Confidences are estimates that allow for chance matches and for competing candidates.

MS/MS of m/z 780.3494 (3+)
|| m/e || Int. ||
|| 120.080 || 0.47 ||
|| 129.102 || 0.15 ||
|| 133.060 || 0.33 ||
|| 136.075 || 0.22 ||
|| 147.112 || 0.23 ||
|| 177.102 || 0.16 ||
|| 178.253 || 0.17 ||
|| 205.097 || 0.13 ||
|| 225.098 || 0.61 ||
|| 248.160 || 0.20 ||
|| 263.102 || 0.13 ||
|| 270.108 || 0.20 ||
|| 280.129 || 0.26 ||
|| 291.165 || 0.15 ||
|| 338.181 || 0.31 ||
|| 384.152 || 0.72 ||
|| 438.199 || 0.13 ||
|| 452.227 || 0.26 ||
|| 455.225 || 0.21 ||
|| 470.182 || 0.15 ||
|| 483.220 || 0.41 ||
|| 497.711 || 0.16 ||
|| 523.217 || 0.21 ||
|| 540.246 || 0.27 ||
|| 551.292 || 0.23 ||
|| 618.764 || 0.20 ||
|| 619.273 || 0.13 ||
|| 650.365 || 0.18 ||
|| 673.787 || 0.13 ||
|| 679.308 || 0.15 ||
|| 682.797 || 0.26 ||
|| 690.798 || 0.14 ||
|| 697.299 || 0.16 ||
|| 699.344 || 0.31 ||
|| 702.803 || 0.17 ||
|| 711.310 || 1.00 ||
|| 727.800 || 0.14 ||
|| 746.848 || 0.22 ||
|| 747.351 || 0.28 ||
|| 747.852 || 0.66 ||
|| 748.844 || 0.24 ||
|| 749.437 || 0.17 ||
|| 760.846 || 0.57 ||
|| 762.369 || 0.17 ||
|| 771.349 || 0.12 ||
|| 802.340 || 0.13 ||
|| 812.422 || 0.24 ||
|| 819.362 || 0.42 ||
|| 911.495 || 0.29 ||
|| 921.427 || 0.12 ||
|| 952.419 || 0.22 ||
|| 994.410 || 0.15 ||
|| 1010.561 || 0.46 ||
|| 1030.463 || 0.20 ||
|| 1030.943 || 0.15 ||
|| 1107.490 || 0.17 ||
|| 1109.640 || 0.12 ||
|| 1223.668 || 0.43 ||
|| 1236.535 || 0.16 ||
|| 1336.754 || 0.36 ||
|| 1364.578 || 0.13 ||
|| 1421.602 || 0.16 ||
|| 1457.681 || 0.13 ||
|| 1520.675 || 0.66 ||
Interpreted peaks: {"F immonium": 120.08, "y1": 133.06, "y2-17": 263.10, "internal PGD": 270.11, "y2": 280.13, "internal PGDN": 384.15, "internal PGDNV": 483.22, "b8^2+": 497.71, "b10^2+": 618.76, "b11-18^2+": 673.79, "b11^2+": 682.80, "b12-17^2+": 702.80, "b12^2+": 711.31, "b13^2+": 760.85, "y8-17": 802.34, "y8": 819.36, "b17^2+": 952.42, "b8": 994.41, "b19^2+": 1030.46, "b9": 1107.49, "b10": 1236.54, "b11": 1364.58, "b12": 1421.60, "b13": 1520.68}
Assignment: SVEM[Oxidation]HHEQLEQGVPGDNVGFN
Reliability: probable
Modified residues: oxidation on M4
Precursor error: -0.9 ppm
Explained intensity: 45%
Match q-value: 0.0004

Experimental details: Sample conditions: organism: Saccharomyces cerevisiae. Proteolysis was carried out with trypsin. Fragmentation was done with HCD.